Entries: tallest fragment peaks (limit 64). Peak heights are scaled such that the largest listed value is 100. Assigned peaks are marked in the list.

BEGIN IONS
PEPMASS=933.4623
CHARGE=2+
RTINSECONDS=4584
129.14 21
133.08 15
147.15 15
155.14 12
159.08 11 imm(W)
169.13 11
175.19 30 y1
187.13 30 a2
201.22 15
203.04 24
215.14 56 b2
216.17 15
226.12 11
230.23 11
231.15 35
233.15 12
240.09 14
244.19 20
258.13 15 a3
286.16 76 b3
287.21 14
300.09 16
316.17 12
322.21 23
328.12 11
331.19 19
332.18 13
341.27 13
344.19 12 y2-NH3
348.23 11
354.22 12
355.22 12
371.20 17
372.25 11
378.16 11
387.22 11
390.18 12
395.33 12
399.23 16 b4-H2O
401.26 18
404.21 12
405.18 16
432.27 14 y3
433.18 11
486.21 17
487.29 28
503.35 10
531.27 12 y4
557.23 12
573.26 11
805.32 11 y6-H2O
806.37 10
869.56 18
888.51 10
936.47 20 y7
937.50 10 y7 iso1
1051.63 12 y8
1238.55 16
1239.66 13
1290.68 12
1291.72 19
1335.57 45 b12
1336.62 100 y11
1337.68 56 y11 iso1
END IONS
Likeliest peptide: TLAMLPGMDLQ(+0.98)YVAWR
Match confidence: very likely
Chemical formula: C85H132N20O23S2
Mass error: -6.2 ppm
Cleavages seen: 8 of 15
Protein: Protein O-linked-mannose beta-1,4-N-acetylglucosaminyltransferase 2 (POMGNT2, Q8NAT1)
Organism: Homo sapiens
Measured neutral mass: 1864.910 Da
Residues the ladder does not order: T1-L2, M4-L5, P6-M8, L10-Y12, A14-W15

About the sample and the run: Sample: Homo sapiens. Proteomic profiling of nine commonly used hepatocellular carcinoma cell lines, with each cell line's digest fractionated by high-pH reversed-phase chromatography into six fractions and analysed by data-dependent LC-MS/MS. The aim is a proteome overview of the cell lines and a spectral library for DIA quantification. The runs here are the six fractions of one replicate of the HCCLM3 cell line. Proteins were digested with trypsin. MS2 spectra: HCD, acquired on Q Exactive HF. MS2 resolution: low (0.5 m/z tolerance).